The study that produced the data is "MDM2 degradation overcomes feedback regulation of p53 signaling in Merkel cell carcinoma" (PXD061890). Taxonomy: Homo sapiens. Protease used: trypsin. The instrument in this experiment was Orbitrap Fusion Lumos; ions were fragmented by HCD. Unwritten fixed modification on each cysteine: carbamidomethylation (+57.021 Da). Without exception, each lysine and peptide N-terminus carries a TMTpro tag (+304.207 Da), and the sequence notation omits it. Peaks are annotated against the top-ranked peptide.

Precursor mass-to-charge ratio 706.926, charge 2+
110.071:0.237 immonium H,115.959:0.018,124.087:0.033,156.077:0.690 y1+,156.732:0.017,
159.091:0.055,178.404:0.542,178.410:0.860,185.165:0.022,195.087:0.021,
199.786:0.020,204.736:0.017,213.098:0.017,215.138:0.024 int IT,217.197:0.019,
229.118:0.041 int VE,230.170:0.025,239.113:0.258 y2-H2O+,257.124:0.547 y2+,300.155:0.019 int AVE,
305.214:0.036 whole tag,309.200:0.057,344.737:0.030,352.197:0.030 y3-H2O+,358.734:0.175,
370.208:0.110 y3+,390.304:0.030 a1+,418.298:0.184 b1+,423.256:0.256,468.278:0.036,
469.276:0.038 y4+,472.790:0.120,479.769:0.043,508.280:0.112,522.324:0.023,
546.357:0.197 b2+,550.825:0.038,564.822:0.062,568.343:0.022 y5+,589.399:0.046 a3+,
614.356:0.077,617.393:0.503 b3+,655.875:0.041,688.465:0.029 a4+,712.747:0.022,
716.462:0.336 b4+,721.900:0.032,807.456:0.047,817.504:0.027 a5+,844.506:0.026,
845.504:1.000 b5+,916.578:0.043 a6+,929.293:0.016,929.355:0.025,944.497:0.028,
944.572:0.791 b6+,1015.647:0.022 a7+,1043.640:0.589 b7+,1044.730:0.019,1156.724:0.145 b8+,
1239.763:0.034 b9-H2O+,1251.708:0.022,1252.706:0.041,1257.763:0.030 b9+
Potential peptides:
1. LQAVEVVITH - 0.99
PTMs: only the fixed ones; Chemical formula: C58[13C]7H110N14[15N]2O18; Calculated monoisotopic mass: 1411.8360 Da; Intensity explained: 67%; Bonds covered: 9 of 9; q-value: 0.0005; Source protein: Calcium-regulated heat-stable protein 1 (CARHSP1, Q9Y2V2); Cleavage: one end was not made by the enzyme; Stretches of unproven order: none